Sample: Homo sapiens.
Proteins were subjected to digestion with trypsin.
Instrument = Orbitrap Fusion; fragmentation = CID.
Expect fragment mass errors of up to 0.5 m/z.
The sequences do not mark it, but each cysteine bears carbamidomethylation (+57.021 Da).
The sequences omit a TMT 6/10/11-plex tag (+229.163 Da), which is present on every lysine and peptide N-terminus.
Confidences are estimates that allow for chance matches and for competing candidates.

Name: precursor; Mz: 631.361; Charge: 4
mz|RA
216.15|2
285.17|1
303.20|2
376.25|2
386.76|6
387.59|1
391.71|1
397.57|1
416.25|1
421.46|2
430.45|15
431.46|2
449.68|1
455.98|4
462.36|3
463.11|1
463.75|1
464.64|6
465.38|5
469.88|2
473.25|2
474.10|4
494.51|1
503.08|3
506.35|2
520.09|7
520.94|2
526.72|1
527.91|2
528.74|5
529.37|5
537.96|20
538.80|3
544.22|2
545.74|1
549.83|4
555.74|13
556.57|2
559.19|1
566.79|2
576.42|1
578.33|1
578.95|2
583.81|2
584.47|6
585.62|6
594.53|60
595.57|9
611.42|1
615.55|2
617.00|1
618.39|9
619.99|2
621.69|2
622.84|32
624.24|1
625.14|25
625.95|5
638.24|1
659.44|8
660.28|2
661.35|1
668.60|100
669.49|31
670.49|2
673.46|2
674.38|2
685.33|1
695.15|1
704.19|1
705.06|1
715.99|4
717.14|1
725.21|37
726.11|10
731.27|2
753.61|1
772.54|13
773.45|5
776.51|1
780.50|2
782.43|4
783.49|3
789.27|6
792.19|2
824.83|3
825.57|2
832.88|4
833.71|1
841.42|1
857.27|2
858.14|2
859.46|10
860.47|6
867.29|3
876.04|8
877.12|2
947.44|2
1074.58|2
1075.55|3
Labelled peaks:
  376.25 y1 +K
  625.14 y9²⁺
  668.60 y10²⁺ +S
  725.21 y11²⁺ +L
  789.27 y12²⁺ +Q
  555.74 y13³⁺ +S
  876.04 y14²⁺ +S
  430.45 b2 +TV
  659.44 b4 +ND
  772.54 b5 +L
  859.46 b6 +S
  1074.58 b8 +SQ
  537.96 b8²⁺
  594.53 b9²⁺ +L
  431.46 b2 13C
  660.28 b4 13C
  773.45 b5 13C
  860.47 b6 13C
Leading candidate: TVNDLSSQLSPLDLHPSLK
Confidence: 99%
Calculated monoisotopic mass: 2521.4157 Da
Intensity explained: 55%
Cleavages seen: 9 of 18
Precursor neutral mass: 2521.415 Da
Order taken from the database: T1-V2, N3-D4, P11-L18